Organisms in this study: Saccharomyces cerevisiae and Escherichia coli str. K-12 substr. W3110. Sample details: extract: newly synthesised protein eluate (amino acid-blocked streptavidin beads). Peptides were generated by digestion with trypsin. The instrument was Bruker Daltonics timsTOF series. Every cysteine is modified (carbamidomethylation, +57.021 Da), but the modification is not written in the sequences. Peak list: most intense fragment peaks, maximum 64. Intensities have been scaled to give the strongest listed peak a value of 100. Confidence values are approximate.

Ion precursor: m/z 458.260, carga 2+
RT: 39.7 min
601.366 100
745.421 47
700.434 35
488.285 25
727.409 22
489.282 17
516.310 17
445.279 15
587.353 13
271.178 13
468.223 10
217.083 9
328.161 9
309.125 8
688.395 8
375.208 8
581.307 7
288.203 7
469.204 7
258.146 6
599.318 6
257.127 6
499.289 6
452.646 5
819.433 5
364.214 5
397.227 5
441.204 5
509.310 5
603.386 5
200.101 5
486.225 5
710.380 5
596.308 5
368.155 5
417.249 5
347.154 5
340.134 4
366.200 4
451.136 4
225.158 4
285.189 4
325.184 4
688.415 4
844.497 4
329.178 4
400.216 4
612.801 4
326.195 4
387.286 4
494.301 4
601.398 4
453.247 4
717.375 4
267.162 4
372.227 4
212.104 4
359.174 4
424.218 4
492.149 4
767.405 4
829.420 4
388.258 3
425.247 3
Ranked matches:
  AVGTAAGQIK, probability 0.90
PTMs: none
Formula: C39H70N12O13
Calculated monoisotopic mass: 914.5185 Da
Cleavages seen: 7 of 9
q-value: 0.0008
From protein: Enolase (eno, P0A6Q1)
Organism: Escherichia coli
Precursor neutral mass: 914.505 Da
Stretches of unproven order: Q8-K10
Assigned peaks:
internal AGQ: 257.127
internal VGT: 258.146
internal AAGQ: 328.161
b4: 329.178
y8-H2O^2: 364.214
a5: 372.227
y3: 388.258
b5: 400.216
y4: 445.279
b6-H2O: 453.247
y5-NH3: 499.289
y5: 516.310
y6: 587.353
y7: 688.395
y8-H2O: 727.409
y8: 745.421
y9: 844.497